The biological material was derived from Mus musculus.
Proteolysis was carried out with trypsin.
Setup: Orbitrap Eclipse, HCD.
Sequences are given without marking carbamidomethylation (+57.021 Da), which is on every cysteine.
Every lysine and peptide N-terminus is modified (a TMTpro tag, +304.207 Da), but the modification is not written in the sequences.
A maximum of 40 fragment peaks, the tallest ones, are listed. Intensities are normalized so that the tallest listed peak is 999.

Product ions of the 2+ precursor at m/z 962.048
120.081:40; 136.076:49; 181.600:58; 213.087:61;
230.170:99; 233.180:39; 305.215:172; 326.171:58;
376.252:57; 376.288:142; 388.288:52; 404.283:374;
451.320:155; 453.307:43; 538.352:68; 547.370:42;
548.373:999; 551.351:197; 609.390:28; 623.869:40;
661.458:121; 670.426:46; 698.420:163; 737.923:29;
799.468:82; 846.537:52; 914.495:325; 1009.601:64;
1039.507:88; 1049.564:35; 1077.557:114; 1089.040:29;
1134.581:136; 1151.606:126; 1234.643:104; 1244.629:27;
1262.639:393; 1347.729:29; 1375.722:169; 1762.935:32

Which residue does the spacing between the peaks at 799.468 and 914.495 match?
That is a gap of 115.027, so it matches aspartate (D) (residue mass 115.027).

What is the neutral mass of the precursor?
Neutral mass = 2 × (m/z − 1.00728) = 1922.081 Da.

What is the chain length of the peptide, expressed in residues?
11 amino acid residues.

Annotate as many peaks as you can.
y1 451.32, y2 548.37, y3 661.46, y5 846.54, y6 1009.60, b1 404.28, b2 551.35, b3 698.42, b4 799.47, b5 914.50, b6 1077.56, b7 1134.58, b8 1262.64, b9 1375.72, b8-H2O 1244.63, a1 376.29, a3 670.43, a6 1049.56, a8 1234.64, a9 1347.73, F immonium 120.08, Y immonium 136.08, whole tag 305.22

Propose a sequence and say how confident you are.
VFFTDYGQIPK
Confidence: 0.99